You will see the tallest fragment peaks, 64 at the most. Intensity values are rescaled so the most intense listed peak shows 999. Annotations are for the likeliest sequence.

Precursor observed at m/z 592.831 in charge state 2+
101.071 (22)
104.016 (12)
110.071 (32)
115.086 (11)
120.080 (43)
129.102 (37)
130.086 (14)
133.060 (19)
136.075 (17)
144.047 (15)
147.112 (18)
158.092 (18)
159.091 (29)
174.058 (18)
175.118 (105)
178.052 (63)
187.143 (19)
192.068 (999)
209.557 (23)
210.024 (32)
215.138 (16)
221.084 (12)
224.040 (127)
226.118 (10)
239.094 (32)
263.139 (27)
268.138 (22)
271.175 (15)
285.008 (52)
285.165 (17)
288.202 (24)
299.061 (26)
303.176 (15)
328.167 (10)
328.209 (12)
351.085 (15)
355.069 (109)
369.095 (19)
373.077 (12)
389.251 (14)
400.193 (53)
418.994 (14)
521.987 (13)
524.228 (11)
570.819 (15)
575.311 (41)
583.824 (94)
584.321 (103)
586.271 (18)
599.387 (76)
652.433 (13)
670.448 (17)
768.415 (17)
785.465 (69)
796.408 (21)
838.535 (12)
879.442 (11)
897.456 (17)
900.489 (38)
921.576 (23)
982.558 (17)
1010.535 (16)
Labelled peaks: [(175.12, "y1 +R"), (288.20, "y2 +L"), (389.25, "y3 +T"), (599.39, "y5 +PL"), (785.47, "y6 +W"), (900.49, "y7 +D"), (285.17, "b2 +QR"), (400.19, "b3 +D"), (586.27, "b4 +W"), (796.41, "b6 +PL"), (897.46, "b7 +T"), (1010.54, "b8 +L"), (158.09, "y1-NH3"), (271.18, "y2-NH3"), (268.14, "b2-NH3"), (879.44, "b7-H2O"), (101.07, "a1"), (768.42, "a6"), (583.82, "precursor-H2O²⁺"), (584.32, "precursor-NH3²⁺"), (159.09, "imm W")]
Suggested sequence: QRDWPLTLR
Posterior probability: 99%
Molecular formula: C53H85N17O14
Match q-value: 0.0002
Precursor neutral mass: 1183.647 Da
Residues whose order the peaks leave open: Q1-R2, P5-L6

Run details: The protein sample was treated with trypsin for digestion. The measurements were made on Q Exactive HF.